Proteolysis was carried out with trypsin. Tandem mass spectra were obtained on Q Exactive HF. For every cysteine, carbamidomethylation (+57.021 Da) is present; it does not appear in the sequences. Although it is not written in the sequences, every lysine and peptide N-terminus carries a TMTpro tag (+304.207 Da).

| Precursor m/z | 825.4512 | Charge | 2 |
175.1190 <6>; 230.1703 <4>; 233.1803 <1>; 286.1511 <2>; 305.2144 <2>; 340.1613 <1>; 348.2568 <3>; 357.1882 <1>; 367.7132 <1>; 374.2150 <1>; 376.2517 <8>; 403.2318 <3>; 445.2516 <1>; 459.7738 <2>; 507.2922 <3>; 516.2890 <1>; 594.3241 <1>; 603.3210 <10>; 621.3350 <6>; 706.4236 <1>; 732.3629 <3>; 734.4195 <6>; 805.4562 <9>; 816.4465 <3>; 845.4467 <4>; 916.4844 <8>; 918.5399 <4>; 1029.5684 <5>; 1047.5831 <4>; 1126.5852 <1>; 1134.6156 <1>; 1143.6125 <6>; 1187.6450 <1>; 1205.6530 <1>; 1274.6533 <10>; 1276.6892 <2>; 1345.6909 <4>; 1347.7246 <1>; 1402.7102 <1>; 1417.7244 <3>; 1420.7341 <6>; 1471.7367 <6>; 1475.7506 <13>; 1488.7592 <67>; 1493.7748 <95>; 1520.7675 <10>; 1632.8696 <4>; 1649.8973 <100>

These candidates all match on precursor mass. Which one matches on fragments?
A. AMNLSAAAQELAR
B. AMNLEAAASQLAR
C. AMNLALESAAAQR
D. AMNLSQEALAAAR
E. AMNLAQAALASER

C
The counts of b and y ions that match are 9 for A, 9 for B, 22 for C, 9 for D and 11 for E.

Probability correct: 0.99
Peak annotations: precursor+ = 1649.8973, y12+ = 1274.6533, y6+ = 603.3210, b5+ = 805.4562, b1+ = 376.2517, y9+ = 916.4844, b3+ = 621.3350, b4+ = 734.4195, y11+ = 1143.6125, y1+ = 175.1190, y10+ = 1029.5684, y8+ = 845.4467, b6+ = 918.5399, b7+ = 1047.5831, b2+ = 507.2922, y7+ = 732.3629, precursor-H2O++ = 816.4465, a1+ = 348.2568, tag ion = 305.2144, y2-NH3+ = 286.1511, b10+ = 1276.6892, y3-NH3+ = 357.1882, y5+ = 516.2890, a4+ = 706.4236, y11-NH3+ = 1126.5852, b8+ = 1134.6156, y4+ = 445.2516, b11+ = 1347.7246, y3+ = 374.2150, b9-H2O+ = 1187.6450, b9+ = 1205.6530